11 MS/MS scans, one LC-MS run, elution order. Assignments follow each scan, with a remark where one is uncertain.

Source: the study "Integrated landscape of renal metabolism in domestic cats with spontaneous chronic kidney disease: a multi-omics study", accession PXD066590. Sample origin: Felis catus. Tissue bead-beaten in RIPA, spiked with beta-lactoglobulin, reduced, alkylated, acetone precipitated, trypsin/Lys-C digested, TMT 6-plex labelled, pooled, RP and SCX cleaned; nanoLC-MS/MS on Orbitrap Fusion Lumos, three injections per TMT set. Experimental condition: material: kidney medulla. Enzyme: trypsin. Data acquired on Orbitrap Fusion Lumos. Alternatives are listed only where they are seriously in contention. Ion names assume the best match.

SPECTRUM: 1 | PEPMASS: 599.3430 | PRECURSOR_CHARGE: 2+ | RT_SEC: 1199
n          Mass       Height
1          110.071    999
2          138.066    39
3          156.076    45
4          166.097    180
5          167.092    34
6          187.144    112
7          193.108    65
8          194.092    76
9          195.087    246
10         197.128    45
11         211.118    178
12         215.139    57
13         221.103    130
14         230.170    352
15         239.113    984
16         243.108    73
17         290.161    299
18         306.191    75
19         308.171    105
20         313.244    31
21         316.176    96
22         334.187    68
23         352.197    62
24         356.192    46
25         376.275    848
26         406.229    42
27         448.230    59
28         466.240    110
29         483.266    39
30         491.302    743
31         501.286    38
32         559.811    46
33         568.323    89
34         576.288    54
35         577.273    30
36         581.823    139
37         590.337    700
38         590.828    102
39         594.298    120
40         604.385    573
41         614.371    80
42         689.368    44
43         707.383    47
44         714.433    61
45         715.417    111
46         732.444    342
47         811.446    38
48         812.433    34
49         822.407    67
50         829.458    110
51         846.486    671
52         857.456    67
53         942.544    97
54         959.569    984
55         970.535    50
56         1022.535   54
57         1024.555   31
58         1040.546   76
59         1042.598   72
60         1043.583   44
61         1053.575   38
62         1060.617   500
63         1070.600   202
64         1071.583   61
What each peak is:
376.28,y1 +K(tmt)
491.30,y2 +D
604.39,y3 +I
732.44,y4 +Q
846.49,y5 +N
959.57,y6 +L
1060.62,y7 +T
239.11,b2 +HT
352.20,b3 +L
466.24,b4 +N
594.30,b5 +Q
707.38,b6 +I
822.41,b7 +D
714.43,y4-H2O
715.42,y4-NH3
829.46,y5-NH3
942.54,y6-NH3
1042.60,y7-H2O
1043.58,y7-NH3
221.10,b2-H2O
334.19,b3-H2O
448.23,b4-H2O
576.29,b5-H2O
577.27,b5-NH3
689.37,b6-H2O
211.12,a2
590.34,prec-H2O^2+
590.83,prec-NH3^2+
187.14,internal TL-CO
197.13,internal TL-H2O
215.14,internal TL
243.11,internal NQ
356.19,internal LNQ
110.07,immonium H
230.17,intact tag
ID: HTLNQIDK(tmt)
ID confidence: 0.99
Theoretical neutral mass: 1196.6716 Da; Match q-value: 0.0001

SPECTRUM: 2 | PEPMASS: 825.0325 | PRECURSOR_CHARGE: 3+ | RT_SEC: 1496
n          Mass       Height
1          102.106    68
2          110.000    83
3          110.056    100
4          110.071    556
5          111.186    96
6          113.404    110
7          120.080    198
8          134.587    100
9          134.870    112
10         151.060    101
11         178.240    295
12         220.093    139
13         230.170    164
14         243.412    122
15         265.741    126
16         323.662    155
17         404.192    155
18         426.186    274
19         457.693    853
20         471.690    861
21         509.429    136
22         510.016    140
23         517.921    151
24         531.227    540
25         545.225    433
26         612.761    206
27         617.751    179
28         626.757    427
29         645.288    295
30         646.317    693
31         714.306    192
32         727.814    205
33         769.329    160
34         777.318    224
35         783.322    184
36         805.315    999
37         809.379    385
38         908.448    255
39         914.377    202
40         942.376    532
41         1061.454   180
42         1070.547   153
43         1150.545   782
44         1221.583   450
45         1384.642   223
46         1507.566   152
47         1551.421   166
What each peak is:
646.32,y6
323.66,y6^2+
809.38,y7 +Y
908.45,y8 +V
1150.55,y11 +GGQ
1221.58,y12 +A
1384.64,y13 +Y
645.29,b5
805.32,b6 +C(cam)
942.38,b7 +H
471.69,b7^2+
545.23,b8^2+ +F
626.76,b9^2+ +Y
783.32,b13^2+
617.75,b9-H2O^2+
777.32,a6
914.38,a7
110.07,immonium H
120.08,immonium F
ID: TREEEC(cam)HFYAGGQVYPGETSR
ID confidence: 0.90
Theoretical neutral mass: 2472.0764 Da; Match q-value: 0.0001

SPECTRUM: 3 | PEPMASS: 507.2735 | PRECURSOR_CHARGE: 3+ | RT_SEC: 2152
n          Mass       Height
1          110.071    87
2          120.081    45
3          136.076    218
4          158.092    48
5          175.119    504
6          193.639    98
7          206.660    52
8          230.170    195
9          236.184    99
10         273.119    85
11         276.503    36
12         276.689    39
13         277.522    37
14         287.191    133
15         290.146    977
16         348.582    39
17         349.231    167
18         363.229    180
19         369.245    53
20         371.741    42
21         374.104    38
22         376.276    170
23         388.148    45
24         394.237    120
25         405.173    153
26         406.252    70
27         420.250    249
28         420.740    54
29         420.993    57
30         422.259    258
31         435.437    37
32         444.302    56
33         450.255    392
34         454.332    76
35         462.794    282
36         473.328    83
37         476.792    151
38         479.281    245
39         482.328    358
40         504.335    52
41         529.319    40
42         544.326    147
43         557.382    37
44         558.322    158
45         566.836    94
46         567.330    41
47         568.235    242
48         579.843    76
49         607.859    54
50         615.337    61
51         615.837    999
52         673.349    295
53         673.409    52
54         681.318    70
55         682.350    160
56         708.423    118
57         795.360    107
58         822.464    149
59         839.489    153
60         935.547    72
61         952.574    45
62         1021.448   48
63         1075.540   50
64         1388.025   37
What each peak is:
175.12,y1 +R
290.15,y2 +D
405.17,y3 +N(deam)
568.24,y4 +Y
681.32,y5 +L
795.36,y6 +N
1021.45,y8 +PE
193.64,b1^2+ +(tmt)-R
363.23,b4^2+ +LPE
839.49,b5 +N
420.25,b5^2+
952.57,b6 +L
476.79,b6^2+
558.32,b7^2+ +Y
615.84,b8^2+ +N(deam)
673.35,b9^2+ +D
158.09,y1-NH3
273.12,y2-NH3
388.15,y3-NH3
482.33,b2-NH3
708.42,b4-NH3
822.46,b5-NH3
935.55,b6-NH3
136.08,immonium Y
230.17,intact tag
ID: (tmt)-RLPENLYN(deam)DR
ID confidence: 0.99
Theoretical neutral mass: 1518.7993 Da; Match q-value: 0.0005

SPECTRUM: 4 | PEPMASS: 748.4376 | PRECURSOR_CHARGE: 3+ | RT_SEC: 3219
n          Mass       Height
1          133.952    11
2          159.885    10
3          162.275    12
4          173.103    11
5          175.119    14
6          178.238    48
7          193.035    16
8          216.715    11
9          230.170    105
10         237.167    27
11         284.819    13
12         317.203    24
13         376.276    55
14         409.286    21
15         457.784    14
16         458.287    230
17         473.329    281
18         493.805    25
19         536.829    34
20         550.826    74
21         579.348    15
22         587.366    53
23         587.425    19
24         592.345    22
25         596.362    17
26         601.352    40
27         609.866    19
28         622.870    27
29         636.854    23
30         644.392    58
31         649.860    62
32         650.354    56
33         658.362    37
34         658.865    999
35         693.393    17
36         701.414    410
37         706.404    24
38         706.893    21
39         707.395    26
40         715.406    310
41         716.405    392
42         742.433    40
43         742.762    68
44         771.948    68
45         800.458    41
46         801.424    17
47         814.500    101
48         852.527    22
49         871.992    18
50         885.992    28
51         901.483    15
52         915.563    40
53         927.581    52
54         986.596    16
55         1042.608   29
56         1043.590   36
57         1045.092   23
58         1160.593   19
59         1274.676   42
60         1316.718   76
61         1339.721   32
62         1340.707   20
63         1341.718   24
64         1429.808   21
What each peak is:
376.28,y1 +K(tmt)
473.33,y2 +P
237.17,y2^2+
701.41,y4 +MP
814.50,y5 +L
927.58,y6 +L
1316.72,b8
658.87,b8^2+
1429.81,b9 +L
715.41,b9^2+
771.95,b10^2+ +L
885.99,b12^2+ +MP
650.35,b3-H2O
649.86,b8-H2O^2+
706.40,b9-H2O^2+
706.89,b9-NH3^2+
742.43,prec-H2O^3+
742.76,prec-NH3^3+
230.17,intact tag
707.40,b9-NH3^2+ isotope
ID: (tmt)-QFYERLHLLLMPPK(tmt)
ID confidence: 0.35
Not ruled out: something unlisted - 0.65

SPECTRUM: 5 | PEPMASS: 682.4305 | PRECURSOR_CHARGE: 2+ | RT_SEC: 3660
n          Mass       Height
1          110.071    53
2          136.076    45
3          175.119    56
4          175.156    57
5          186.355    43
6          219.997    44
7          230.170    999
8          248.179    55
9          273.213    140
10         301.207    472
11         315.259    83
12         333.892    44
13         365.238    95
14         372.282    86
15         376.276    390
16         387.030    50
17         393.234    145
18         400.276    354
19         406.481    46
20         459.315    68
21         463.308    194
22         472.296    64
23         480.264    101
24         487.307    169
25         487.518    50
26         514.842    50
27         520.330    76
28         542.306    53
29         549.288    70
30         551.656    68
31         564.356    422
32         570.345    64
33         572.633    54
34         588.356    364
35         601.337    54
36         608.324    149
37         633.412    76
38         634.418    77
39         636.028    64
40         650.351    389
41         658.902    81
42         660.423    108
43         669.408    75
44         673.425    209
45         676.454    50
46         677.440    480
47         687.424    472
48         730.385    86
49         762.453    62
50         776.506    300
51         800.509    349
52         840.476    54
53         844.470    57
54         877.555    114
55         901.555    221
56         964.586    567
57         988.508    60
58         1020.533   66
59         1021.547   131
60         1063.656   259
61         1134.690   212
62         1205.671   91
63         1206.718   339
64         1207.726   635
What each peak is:
376.28,y1 +K(tmt)
463.31,y2 +S
564.36,y3 +T
677.44,y4 +L
776.51,y5 +V
877.56,y6 +T
964.59,y7 +S
1063.66,y8 +V
301.21,b1 +(tmt)-A
400.28,b2 +V
487.31,b3 +S
588.36,b4 +T
687.42,b5 +V
800.51,b6 +L
901.56,b7 +T
570.35,b4-H2O
669.41,b5-H2O
273.21,a1
372.28,a2
459.32,a3
673.43,prec-H2O^2+
230.17,intact tag
ID: (tmt)-AVSTVLTSK(tmt)
ID confidence: 0.99
Theoretical neutral mass: 1362.8488 Da; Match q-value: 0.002

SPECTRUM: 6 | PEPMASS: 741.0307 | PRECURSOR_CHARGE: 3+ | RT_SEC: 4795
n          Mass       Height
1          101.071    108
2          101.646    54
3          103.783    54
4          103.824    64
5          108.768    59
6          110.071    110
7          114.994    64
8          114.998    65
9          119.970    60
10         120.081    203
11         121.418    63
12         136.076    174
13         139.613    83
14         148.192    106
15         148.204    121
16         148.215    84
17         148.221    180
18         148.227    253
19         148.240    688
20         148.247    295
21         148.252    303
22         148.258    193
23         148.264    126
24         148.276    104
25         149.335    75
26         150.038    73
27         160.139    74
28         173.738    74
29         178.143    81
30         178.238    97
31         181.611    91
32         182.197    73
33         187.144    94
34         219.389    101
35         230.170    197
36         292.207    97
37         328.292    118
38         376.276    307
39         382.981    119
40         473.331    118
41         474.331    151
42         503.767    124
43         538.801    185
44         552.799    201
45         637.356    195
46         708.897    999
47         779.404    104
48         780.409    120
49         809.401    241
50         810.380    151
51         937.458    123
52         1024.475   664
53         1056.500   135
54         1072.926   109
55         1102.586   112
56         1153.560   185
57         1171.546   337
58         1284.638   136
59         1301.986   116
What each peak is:
376.28,y1 +K(tmt)
637.36,y3 +C(cam)T
809.40,y5 +GD
937.46,y6 +Q
810.38,b6
1024.48,b8 +VD
1171.55,b9 +F
1284.64,b10 +L
101.07,immonium Q
120.08,immonium F
136.08,immonium Y
230.17,intact tag
ID: YYRPTEVDFLQGDC(cam)TK(tmt)
ID confidence: 0.90
Theoretical neutral mass: 2220.0724 Da; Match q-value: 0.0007

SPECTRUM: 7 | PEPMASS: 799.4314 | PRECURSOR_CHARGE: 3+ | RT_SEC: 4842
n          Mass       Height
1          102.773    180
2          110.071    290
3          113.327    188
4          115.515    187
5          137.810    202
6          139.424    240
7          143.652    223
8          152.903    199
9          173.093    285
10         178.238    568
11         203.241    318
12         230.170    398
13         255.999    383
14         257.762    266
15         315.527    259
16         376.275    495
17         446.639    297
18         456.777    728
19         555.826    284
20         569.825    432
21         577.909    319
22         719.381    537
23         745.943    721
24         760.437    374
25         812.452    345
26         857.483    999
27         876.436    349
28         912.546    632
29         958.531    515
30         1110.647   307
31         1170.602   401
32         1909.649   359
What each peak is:
760.44,y7
857.48,y8 +P
958.53,y9 +T
1170.60,y11 +PD
912.55,b6
456.78,b6^2+
569.83,b8^2+ +PE
719.38,b11^2+ +SPD
230.17,intact tag
ID: (tmt)-RLEGLNPESPDTPSSVLQAR at M+1
ID confidence: 0.90
Theoretical neutral mass: 2394.2706 Da; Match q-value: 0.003

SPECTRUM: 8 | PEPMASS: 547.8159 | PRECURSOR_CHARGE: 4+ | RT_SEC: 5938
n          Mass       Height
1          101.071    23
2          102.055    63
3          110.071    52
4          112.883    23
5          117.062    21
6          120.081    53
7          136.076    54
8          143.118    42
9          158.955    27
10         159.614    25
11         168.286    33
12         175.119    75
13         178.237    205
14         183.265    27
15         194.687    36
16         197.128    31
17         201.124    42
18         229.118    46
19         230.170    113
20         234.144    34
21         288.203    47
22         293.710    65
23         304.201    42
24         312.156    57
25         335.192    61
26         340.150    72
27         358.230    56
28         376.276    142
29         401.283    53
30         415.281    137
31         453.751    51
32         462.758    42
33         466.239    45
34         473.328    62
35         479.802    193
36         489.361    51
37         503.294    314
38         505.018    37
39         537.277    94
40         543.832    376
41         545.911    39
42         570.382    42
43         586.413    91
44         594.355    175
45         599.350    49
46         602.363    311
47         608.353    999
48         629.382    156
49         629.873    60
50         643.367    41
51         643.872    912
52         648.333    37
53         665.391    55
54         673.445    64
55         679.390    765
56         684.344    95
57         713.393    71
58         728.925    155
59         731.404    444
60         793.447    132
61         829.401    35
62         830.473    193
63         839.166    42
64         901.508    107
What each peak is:
175.12,y1 +R
288.20,y2 +L
503.29,y4 +SQ
602.36,y5 +V
731.40,y6 +E
830.47,y7 +V
901.51,y8 +A
415.28,b3^2+ +(tmt)-K(tmt)EI
479.80,b4^2+ +E
543.83,b5^2+ +Q
608.35,b6^2+ +E
643.87,b7^2+ +A
679.39,b8^2+ +A
728.93,b9^2+ +V
793.45,b10^2+ +E
713.39,y6-H2O
599.35,b6-H2O^2+
201.12,internal VE-CO
229.12,internal VE
101.07,immonium Q
102.06,immonium E
230.17,intact tag
ID: (tmt)-K(tmt)EIEQEAAVEVSQLR at M+1
ID confidence: 0.99
Theoretical neutral mass: 2186.2312 Da; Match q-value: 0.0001

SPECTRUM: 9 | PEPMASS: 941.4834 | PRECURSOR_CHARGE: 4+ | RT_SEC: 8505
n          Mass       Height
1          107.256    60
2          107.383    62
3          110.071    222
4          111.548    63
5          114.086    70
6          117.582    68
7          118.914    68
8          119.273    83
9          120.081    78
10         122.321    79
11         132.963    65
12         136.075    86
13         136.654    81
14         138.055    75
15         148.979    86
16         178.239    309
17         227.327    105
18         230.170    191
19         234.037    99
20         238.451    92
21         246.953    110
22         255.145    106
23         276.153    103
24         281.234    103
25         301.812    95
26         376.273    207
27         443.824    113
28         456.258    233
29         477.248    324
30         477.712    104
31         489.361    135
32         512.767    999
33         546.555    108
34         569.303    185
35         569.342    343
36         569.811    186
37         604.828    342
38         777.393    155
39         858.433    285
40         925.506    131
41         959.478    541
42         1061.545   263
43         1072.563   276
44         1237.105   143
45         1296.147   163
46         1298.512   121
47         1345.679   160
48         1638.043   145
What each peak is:
456.26,y4
569.34,y5 +L
858.43,y8 +SSD
959.48,y9 +T
1072.56,y10 +I
477.25,b6^2+
512.77,b7^2+ +A
569.30,b8^2+ +L
604.83,b9^2+ +A
777.39,b12^2+ +VMD
255.15,y2-NH3
1237.11,b21-H2O^2+
110.07,immonium H
230.17,intact tag
ID: (tmt)-IHSQEEALAVMDVLHAM(ox)GPDTVVITSSDLPSPR at M+2
ID confidence: 0.80
Not ruled out: something unlisted - 0.20

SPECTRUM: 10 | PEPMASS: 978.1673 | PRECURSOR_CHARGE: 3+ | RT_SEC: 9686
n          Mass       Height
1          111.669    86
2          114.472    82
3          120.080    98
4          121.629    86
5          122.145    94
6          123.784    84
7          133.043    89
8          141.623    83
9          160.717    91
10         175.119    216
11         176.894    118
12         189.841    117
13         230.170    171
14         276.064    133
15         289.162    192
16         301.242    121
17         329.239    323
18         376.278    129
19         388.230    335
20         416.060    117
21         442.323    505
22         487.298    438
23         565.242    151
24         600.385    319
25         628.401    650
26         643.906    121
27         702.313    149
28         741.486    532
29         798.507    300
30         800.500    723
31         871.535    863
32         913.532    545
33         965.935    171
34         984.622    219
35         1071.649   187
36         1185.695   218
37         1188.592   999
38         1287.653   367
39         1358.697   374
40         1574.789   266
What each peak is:
175.12,y1 +R
289.16,y2 +N
388.23,y3 +V
487.30,y4 +V
600.39,y5 +L
800.50,y7 +SL
871.54,y8 +A
984.62,y9 +L
1071.65,y10 +S
1185.70,y11 +N
1574.79,y15
329.24,b1 +(tmt)-V
442.32,b2 +L
628.40,b3 +W
741.49,b4 +L
798.51,b5 +G
913.53,b6 +D
1188.59,b8 +C(cam)D
1287.65,b9 +V
1358.70,b10 +A
301.24,a1
276.06,internal DC(cam)
133.04,immonium C(cam)
230.17,intact tag
ID: (tmt)-VLWLGDC(cam)DVAN(deam)GGC(cam)NSLASLLVVNR
ID confidence: 0.85
Not ruled out: something unlisted - 0.15
Theoretical neutral mass: 2931.4786 Da

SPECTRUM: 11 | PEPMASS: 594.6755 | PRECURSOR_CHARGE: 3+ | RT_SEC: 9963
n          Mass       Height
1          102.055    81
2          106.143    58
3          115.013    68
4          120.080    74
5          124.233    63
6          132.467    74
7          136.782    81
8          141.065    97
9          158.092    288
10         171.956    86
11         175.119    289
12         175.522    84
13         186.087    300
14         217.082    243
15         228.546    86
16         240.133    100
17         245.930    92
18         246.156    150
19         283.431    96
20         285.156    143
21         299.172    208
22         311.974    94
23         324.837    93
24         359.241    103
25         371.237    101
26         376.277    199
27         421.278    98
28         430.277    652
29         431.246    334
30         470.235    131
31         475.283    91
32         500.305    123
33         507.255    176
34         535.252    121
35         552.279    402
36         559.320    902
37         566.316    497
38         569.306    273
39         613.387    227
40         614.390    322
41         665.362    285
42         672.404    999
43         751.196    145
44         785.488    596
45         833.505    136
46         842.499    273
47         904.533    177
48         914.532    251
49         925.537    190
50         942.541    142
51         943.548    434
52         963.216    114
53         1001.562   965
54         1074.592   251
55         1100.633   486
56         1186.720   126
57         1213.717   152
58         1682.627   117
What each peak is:
175.12,y1 +R
246.16,y2 +A
359.24,y3 +L
430.28,y4 +A
559.32,y5 +E
672.40,y6 +L
785.49,y7 +L
914.53,y8 +E
1001.56,y9 +S
1100.63,y10 +V
1213.72,y11 +L
186.09,b2 +NA
299.17,b3 +L
470.24,b5 +GN
569.31,b6 +V
552.28,b6-NH3
665.36,b7-NH3
158.09,a2
217.08,internal SE
285.16,internal LGN
102.06,immonium E
ID: NALGNVLVSELLEALAR
ID confidence: 0.99
Theoretical neutral mass: 1781.0047 Da; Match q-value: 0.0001